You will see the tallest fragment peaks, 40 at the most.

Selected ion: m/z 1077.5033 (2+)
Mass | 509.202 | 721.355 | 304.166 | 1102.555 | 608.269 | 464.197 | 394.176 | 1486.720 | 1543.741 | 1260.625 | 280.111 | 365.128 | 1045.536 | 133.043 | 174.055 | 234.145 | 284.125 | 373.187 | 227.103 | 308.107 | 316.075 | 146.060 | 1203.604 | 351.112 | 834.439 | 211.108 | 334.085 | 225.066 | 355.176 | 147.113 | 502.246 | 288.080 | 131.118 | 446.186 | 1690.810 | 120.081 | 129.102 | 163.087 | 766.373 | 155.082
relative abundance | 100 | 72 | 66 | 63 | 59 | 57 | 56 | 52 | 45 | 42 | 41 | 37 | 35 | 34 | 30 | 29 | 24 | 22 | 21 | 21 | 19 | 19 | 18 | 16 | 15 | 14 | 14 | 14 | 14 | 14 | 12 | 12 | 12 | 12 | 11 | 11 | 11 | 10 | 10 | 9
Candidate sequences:
* IW(+3.99)C(+57.02)FGPEGTGPNILVDC(+57.02)SK - 90%
Modified residues: oxidation to kynurenine on W2, carbamidomethylation on C3 and carbamidomethylation on C17 | Calculated monoisotopic mass: 2152.9922 Da | Error: -0.1 ppm | Matched intensity: 83% | Bonds covered: 15 of 18 | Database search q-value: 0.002 | Order not fixed by the main ion series: I1-W2, P6-E7, P11-N12
Explained peaks:
120.08: immonium F
129.10: y1-H2O
133.04: immonium C(cam)
147.11: y1
155.08: internal GP
227.10: internal PE
234.15: y2
280.11: internal C(+57.02)F-CO
284.13: internal GPE
304.17: b2
308.11: internal C(+57.02)F
351.11: internal W(+3.99)C(+57.02)
365.13: internal C(+57.02)FG
394.18: y3
446.19: b3-H2O
464.20: b3
509.20: y4
608.27: y5
721.36: y6
834.44: y7
1045.54: y9
1102.56: y10
1203.60: y11
1260.63: y12
1486.72: y14
1543.74: y15
1690.81: y16

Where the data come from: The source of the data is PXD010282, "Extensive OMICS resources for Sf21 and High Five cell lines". Organisms in this study: Spodoptera frugiperda and Trichoplusia ni. The protein sample was treated with trypsin for digestion. Multiply charged fragments may be listed at their singly charged m/z, since the data were charge-deconvoluted.